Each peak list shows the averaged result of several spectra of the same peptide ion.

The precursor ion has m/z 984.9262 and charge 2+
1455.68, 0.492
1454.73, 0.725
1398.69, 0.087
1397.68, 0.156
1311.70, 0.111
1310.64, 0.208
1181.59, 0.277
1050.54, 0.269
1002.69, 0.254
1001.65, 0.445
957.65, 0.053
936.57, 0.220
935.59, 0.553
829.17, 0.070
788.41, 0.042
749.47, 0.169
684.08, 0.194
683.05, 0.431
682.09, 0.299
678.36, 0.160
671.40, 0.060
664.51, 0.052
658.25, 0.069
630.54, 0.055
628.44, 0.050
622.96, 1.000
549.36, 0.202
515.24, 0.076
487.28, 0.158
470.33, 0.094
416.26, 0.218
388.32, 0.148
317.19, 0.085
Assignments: 549.36 -> y5; 678.36 -> y6; 749.47 -> y7; 1050.54 -> y10; 1181.59 -> y11; 1310.64 -> y12; 1397.68 -> y13; 1454.73 -> y14; 416.26 -> b5; 515.24 -> b6; 788.41 -> b9; 388.32 -> a5; 487.28 -> a6; 935.59 -> y9 or y19^2; 1311.70 -> y12 13C; 1398.69 -> y13 13C; 1455.68 -> y14 13C
Call: VSGDGVGSEMDGEAELSSSR (high)
Modified residues: none
Molecular formula: C76H125N23O36S
Matched intensity: 54%
Cleavages seen: 9 of 19
Order not fixed by the main ion series: V1-G5, D11-E13, L16-R20

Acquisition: The biological material was derived from Zea mays. Ion dissociation was performed by HCD. Fragment tolerance: 0.5 m/z.